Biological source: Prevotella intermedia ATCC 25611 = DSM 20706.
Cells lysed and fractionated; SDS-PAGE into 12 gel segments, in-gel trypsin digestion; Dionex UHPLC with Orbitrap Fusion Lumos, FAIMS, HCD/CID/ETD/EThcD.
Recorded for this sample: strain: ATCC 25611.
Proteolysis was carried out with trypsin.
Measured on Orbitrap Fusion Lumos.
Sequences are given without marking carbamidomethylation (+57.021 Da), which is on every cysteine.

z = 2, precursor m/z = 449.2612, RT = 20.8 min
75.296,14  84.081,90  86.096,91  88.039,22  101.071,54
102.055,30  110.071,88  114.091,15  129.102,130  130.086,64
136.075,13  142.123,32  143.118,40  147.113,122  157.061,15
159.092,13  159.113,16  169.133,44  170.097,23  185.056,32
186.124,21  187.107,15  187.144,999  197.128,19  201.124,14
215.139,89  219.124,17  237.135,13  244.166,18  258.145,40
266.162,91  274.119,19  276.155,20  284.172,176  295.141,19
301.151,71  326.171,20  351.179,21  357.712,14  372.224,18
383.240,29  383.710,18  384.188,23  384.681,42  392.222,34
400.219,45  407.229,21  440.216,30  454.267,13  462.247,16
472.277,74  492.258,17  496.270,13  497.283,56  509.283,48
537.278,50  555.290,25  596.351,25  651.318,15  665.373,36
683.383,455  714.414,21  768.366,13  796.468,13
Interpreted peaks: 147.113 = y1, 284.172 = y2, 383.240 = y3, 497.283 = y4, 596.351 = y5, 683.383 = y6, 796.468 = y7, 215.139 = b2, 129.102 = y1-H2O, 130.086 = y1-NH3, 266.162 = y2-H2O, 665.373 = y6-H2O, 197.128 = b2-H2O, 187.144 = a2, 159.113 = internal-SV-CO, 187.107 = internal-SV, 201.124 = internal-IS, 237.135 = internal-VH, 301.151 = internal-SVN, 351.179 = internal-NVH, 400.219 = internal-SVNV, 84.081 = imm. K-NH3, 86.096 = imm. L/I, 110.071 = imm. H
Putative IDs:
#1 TISVNVHK	0.99
PTMs: none; Calculated monoisotopic mass: 896.5080 Da; Mass error: -0.1 ppm; Explained intensity: 73%; Bond coverage: 7 of 7; Specificity: one end was not made by the enzyme; Residues whose order the peaks leave open: none